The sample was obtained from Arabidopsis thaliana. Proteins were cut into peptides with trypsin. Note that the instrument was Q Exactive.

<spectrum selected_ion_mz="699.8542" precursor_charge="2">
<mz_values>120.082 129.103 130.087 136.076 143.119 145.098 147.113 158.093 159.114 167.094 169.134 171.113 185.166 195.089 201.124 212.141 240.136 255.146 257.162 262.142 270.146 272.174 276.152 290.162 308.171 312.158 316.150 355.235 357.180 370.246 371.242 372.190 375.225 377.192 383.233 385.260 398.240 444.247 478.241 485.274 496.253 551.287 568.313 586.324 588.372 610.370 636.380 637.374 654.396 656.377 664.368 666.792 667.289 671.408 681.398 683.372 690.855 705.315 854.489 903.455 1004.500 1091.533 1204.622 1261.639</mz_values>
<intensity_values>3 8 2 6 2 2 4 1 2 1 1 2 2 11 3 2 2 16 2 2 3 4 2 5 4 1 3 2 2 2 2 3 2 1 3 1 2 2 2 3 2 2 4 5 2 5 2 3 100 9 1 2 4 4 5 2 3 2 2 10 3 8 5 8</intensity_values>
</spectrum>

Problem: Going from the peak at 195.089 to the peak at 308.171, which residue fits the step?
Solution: Delta = 113.082; match: leucine or isoleucine (L/I) (residue mass 113.084).

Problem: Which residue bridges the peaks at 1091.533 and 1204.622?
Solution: That is a gap of 113.089, so it matches leucine or isoleucine (L/I) (residue mass 113.084).

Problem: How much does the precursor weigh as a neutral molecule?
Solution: 1397.694 Da, found by subtracting 1.00728 from the m/z and multiplying the difference by 2.

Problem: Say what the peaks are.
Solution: 371.242: y3; 903.455: y7; 1004.500: y8; 1091.533: y9; 1204.622: y10; 1261.639: y11; 195.089: b2; 308.171: b3; 496.253: b5; 158.093: y1-17; 257.162: y2-17; 290.162: b3-18; 377.192: b4-18; 478.241: b5-18; 167.094: a2; 690.855: precursor-18^2; 120.082: immonium F

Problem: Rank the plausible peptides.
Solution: HGLSTPQC[+57.0215]FPVR [95%]

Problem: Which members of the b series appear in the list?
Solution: b2, b3 and b5.

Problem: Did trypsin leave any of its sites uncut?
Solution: Zero missed sites.